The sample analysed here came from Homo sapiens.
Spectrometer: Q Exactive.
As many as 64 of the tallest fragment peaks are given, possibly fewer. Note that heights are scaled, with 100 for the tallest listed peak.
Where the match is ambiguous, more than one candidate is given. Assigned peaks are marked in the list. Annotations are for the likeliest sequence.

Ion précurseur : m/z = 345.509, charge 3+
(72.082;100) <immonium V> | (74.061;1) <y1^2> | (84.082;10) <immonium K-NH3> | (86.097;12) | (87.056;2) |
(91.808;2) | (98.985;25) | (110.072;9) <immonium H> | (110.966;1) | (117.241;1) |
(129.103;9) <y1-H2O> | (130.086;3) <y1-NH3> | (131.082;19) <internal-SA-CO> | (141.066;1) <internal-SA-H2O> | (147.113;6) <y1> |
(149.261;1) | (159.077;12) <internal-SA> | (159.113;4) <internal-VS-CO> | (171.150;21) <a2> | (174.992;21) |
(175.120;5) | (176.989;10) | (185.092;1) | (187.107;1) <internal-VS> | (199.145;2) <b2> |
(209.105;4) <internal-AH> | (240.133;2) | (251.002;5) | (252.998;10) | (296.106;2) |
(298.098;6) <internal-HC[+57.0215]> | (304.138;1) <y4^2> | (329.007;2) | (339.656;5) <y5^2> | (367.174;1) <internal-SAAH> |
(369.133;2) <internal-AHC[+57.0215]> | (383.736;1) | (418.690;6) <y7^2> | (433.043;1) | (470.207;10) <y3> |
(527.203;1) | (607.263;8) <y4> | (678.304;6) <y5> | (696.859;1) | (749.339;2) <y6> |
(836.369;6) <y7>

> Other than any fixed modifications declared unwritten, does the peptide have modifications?
Affirmative: carbamidomethylation on C7.

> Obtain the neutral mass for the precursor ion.
Mass (neutral) 1033.505 Da, computed as (m/z − 1.00728) × 3.

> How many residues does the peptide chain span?
9 residues in total.

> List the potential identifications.
VVSAAHC[+57.0215]YK - confident

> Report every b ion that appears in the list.
b2.